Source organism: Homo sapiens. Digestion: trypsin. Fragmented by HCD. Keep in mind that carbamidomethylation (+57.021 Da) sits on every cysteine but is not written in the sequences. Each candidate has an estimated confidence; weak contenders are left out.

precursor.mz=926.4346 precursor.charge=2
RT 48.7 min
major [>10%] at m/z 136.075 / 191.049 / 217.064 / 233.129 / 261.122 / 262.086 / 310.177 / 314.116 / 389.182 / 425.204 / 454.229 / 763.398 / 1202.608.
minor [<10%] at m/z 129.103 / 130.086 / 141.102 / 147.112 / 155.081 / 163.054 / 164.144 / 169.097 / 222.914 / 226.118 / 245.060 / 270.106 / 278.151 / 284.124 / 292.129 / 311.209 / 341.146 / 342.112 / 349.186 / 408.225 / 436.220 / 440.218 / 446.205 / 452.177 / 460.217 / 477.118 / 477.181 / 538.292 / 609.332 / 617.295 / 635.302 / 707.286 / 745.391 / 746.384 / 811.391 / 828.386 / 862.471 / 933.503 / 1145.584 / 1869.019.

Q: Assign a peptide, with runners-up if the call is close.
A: [Carbamyl]-M[Oxidation]APYQGPDAVPGALDYK, probability 0.99

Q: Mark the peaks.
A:
y1 147.11
y2 310.18
y3 425.20
y4 538.29
y5 609.33
y7 763.40
y8 862.47
y9 933.50
y11 1145.58
y12 1202.61
b1 191.05
b2 262.09
b6 707.29
y1-H2O 129.10
y1-NH3 130.09
y7-H2O 745.39
y7-NH3 746.38
a1 163.05
internal-AP-CO 141.10
internal-GP 155.08
internal-AP 169.10
internal-PGA 226.12
internal-PY-CO 233.13
internal-PY 261.12
internal-PDA 284.12
internal-YQ 292.13
internal-GPDA 341.15
internal-PYQ 389.18
internal-PYQG 446.21
internal-PGALD 454.23
internal-APYQ 460.22
internal-PGALDY 617.30
imm(Y) 136.08

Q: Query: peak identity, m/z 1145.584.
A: m/z 1145.584 corresponds to y11, i.e. the last 11 residues (PDAVPGALDYK), charge 1+.

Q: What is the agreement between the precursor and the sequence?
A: +2.0 ppm, based on a calculated m/z of 926.4327.

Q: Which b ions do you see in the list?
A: b1, b2 and b6.

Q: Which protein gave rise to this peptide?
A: Alpha-actinin-4 (ACTN4, O43707), residues 883 to 899.